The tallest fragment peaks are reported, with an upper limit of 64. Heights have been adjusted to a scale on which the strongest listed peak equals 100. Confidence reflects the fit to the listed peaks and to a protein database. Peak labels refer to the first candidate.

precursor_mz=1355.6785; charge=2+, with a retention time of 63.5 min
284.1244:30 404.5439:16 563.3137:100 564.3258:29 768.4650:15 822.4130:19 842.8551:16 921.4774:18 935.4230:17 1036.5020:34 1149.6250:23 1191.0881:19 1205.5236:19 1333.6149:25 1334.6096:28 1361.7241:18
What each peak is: 563.31 [y5], 822.41 [y7], 921.48 [y8], 1036.50 [y9]
Candidate: ELSPGESTTAM[Oxidation]EVVLLDVC[Carbamidomethyl]VPGVYK at M+1 (tentative, 55%); ELSP[Oxidation]GESTTAMEVVLLDVC[Carbamidomethyl]VPGVYK at M+1 (doubtful, 5%); anything else (tentative, 40%)
The peaks do not settle the modification site.
Neutral mass: 2709.342 Da (M+1 peak)

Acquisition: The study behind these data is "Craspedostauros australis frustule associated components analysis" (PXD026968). Source organism: Craspedostauros australis. The sample: material: frustule (cell wall) extract. Peptides were produced with trypsin as the protease. Data acquired on Q Exactive HF.